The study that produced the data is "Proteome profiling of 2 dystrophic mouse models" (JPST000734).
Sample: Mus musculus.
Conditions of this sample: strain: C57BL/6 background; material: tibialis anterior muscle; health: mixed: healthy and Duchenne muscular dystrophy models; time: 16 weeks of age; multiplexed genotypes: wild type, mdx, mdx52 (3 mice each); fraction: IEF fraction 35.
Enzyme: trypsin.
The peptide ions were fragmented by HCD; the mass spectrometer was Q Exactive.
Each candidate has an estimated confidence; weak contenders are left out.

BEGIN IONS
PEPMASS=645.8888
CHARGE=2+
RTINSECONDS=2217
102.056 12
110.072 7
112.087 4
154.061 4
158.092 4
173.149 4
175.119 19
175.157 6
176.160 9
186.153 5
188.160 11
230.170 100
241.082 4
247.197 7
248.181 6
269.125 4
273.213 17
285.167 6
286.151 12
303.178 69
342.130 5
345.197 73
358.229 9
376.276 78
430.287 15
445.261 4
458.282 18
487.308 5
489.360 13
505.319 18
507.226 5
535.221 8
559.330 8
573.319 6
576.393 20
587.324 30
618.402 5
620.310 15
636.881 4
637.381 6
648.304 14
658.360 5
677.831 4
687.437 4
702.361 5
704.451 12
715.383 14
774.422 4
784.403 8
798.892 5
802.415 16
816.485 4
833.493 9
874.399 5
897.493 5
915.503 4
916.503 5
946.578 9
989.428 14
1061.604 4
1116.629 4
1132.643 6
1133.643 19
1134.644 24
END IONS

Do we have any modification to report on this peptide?
Yes, this peptide has a TMT 6/10/11-plex tag on the N-terminus and a TMT 6/10/11-plex tag on K7.

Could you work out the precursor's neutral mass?
1289.763 Da [(m/z − 1.00728) × 2].

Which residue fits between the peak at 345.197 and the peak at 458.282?
The match is leucine or isoleucine (L/I): gap 113.085, residue mass 113.084.

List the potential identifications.
[TMT6plex]-DIEQSIK[TMT6plex]
Confidence in the match: very strong, 99%

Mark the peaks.
imm. E	102.06
whole tag	230.17
b(1)	345.20
y(1)	376.28
a(2)	430.29
b(2)	458.28
y(2)	489.36
a(3)	559.33
y(3)	576.39
b(3)	587.32
precursor-H2O 2+	636.88
precursor-NH3 2+	637.38
y(4)	704.45
b(4)	715.38
a(5)	774.42
b(5)-H2O	784.40
b(5)	802.42
y(5)	833.49
b(6)-H2O	897.49
b(6)	915.50
y(6)	946.58

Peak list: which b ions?
b1, b2, b3, b4, b5 and b6.

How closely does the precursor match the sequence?
Against the calculated m/z of 645.8871, the error is +2.6 ppm.